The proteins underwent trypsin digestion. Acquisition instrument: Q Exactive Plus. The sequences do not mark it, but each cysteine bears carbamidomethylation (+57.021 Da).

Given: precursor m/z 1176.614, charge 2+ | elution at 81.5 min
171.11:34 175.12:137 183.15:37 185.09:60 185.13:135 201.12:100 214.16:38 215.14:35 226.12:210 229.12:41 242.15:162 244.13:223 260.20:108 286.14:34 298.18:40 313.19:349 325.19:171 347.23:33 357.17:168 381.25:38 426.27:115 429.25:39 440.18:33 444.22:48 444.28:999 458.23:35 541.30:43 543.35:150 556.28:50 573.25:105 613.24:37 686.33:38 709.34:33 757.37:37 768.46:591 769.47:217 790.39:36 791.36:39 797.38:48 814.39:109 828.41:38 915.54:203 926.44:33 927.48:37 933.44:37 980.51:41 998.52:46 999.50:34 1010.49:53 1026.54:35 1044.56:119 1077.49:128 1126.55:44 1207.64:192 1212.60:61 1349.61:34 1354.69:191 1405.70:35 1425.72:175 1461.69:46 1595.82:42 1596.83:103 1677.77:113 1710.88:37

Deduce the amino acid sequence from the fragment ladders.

For precursor m/z 1176.614 and charge 2+: neutral mass 2351.213 Da.

y-ion ladder, read starting at the C-terminus, from H2O plus a proton (19.018):
y2 260.20: +241.18 = perhaps K + L/I (order unknown)
y3 347.23: +87.03 = S
y4 444.28: +97.05 = P
y5 543.35: +99.07 = V
y7 768.46: +225.11 = perhaps P + Q (order unknown)
y8 915.54: +147.08 = F
y9 1044.56: +129.02 = E
y10 1207.64: +163.08 = Y
y11 1354.69: +147.05 = F
y12 1425.72: +71.03 = A
y14 1595.82: +170.10 = perhaps A + V, or G + L/I (order unknown)
End of the y ladder to MH+: 756.40 = an unread stretch

Here is the b series, read from the N-terminus and starting from a proton (1.007):
b2 185.13: +184.12 = perhaps A + L/I (order unknown)
b3 313.19: +128.06 = Q
b4 426.27: +113.08 = L/I
b5 541.30: +115.03 = D
b7 757.37: +216.07 = perhaps D + T, or E + S (order unknown)
b8 814.39: +57.02 = G
b9 927.48: +113.09 = L/I
b10 998.52: +71.04 = A

What the steps support is (184.12 Da)QLD(216.07 Da)GLAFYEF(225.11 Da)VPS(241.18 Da); they leave the rest open. Each L may be isoleucine.

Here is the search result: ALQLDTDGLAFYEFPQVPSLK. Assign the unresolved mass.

Gap 184.12 -> AL (184.121)
Gap 216.07 -> TD (216.075)
Gap 225.11 -> PQ (225.111)
Gap 241.18 -> LK (241.179)
The whole peptide comes to 2351.205 Da, against 2351.213 measured.

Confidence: almost certain, 99%
Fragment matches: y2 at 260.20 | y3 at 347.23 | y4 at 444.28 | y5 at 543.35 | y7 at 768.46 | y8 at 915.54 | y9 at 1044.56 | y10 at 1207.64 | y11 at 1354.69 | y12 at 1425.72 | y14 at 1595.82 | y15 at 1710.88 | b2 at 185.13 | b3 at 313.19 | b4 at 426.27 | b5 at 541.30 | b7 at 757.37 | b8 at 814.39 | b9 at 927.48 | b10 at 998.52 | b8-NH3 at 797.38 | b10-H2O at 980.51 | int(GL) at 171.11 | int(PS) at 185.09 | int(SL) at 201.12 | int(LQ-CO) at 214.16 | int(PQ) at 226.12 | int(LD) at 229.12 | int(LQ) at 242.15 | int(DGL) at 286.14 | int(PSL) at 298.18 | int(PQV) at 325.19 | int(QLD) at 357.17